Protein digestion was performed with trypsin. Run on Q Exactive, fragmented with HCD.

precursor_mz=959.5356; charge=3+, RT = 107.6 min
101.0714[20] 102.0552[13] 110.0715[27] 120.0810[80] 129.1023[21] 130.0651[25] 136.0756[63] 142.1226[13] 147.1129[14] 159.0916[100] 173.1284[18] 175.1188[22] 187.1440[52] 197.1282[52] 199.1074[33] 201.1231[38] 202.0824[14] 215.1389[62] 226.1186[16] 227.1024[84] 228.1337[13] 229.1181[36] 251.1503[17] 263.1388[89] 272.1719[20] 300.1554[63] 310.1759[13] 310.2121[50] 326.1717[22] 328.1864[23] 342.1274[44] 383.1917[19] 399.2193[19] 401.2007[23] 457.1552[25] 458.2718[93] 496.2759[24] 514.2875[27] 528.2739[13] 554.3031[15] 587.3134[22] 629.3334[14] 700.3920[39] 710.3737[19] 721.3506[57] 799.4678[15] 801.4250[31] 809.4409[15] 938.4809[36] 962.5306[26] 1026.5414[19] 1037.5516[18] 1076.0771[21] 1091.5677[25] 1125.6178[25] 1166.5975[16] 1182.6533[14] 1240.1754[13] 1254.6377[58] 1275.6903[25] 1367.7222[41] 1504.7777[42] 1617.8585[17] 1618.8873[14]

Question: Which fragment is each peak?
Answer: 175.1188 = y1 | 458.2718 = y4 | 587.3134 = y5 | 700.3920 = y6 | 799.4678 = y7 | 962.5306 = y8 | 1091.5677 = y9 | 1254.6377 = y10 | 1367.7222 = y11 | 1504.7777 = y12 | 1617.8585 = y13 | 809.4409 = y13²⁺ | 1026.5414 = y17²⁺ | 1076.0771 = y18²⁺ | 1125.6178 = y19²⁺ | 215.1389 = b2 | 514.2875 = b5 | 197.1282 = b2-H2O | 310.2121 = b3-H2O | 496.2759 = b5-H2O | 187.1440 = a2 | 173.1284 = internal SL-CO | 199.1074 = internal EP-CO | 201.1231 = internal SL | 227.1024 = internal EP | 229.1181 = internal DI | 251.1503 = internal LH | 263.1388 = internal YV | 300.1554 = internal LAD | 328.1864 = internal DIV | 401.2007 = internal TLAD | 102.0552 = imm. E | 110.0715 = imm. H | 120.0810 = imm. F | 136.0756 = imm. Y

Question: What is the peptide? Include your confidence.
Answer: ITLADIVVFSSLLHLYEYVLEPSVR (0.99)

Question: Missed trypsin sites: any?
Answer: Count: 0.

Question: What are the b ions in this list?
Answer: b2 and b5.